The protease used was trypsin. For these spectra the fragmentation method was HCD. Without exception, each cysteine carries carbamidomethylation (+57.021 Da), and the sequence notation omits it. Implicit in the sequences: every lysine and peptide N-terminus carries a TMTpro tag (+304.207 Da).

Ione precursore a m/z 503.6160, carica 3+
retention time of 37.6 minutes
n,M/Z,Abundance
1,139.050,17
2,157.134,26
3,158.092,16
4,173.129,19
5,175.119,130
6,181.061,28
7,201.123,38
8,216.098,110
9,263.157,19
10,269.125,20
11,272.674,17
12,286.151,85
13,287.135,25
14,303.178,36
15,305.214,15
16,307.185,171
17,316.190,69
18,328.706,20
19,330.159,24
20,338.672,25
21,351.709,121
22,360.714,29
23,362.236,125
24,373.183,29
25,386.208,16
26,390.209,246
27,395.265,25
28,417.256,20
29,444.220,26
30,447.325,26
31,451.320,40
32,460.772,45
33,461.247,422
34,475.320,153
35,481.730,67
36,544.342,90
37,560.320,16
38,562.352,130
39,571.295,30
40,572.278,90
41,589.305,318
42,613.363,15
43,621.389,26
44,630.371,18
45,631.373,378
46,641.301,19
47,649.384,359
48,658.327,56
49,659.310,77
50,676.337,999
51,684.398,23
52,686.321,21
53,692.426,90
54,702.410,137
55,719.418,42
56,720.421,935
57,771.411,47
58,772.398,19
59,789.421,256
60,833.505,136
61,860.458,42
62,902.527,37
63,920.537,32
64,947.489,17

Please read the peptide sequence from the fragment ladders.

The precursor at m/z 503.6160 with charge 3+ has a neutral mass of 1507.826 Da.

y ions: C-terminus first, starting mass water plus a proton (19.018):
y1 175.119: +156.101 = R
y2 303.178: +128.059 = Q
y3 390.209: +87.031 = S
y4 461.247: +71.038 = A
y5 589.305: +128.058 = Q
y6 676.337: +87.032 = S
y7 789.421: +113.084 = L/I
y8 860.458: +71.037 = A
y9 947.489: +87.031 = S
Remaining mass between the last y ion and MH+: 561.34 = maybe R + T, after taking off the terminal +304.21; order not shown

b fragments, read from the N-terminus, starting with one proton (1.007):
b1 362.236: +361.229 = G with the terminal +304.21
b2 475.320: +113.084 = L/I
b3 562.352: +87.032 = S
b4 649.384: +87.032 = S
b5 720.421: +71.037 = A
b6 833.505: +113.084 = L/I
b7 920.537: +87.032 = S

Matched peptide: GLSSALSQASQR. Calculated mass: 1507.828 Da. The mass differences alone cannot distinguish L from I.

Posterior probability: 99%
Peak assignments: 676.34 -> y6; 720.42 -> b5; 461.25 -> y4; 631.37 -> b4-H2O; 649.38 -> b4; 589.31 -> y5; 789.42 -> y7; 390.21 -> y3; 475.32 -> b2; 702.41 -> b5-H2O; 833.51 -> b6; 562.35 -> b3; 175.12 -> y1; 362.24 -> b1; 216.10 -> int SQ; 544.34 -> b3-H2O; 572.28 -> y5-NH3; 692.43 -> a5; 286.15 -> y2-NH3; 659.31 -> y6-NH3; 658.33 -> y6-H2O; 771.41 -> y7-H2O; 860.46 -> y8; 201.12 -> int LS; 902.53 -> b7-H2O; 303.18 -> y2; 920.54 -> b7; 571.30 -> y5-H2O; 373.18 -> y3-NH3; 444.22 -> y4-NH3; 621.39 -> a4; 447.33 -> a2; 287.14 -> int SQA; 338.67 -> y6^2; 330.16 -> y6-NH3^2; 269.13 -> int SQA-H2O; 772.40 -> y7-NH3; 173.13 -> int LS-CO; 947.49 -> y9; 158.09 -> y1-NH3; 386.21 -> y7-H2O^2; 305.21 -> tag ion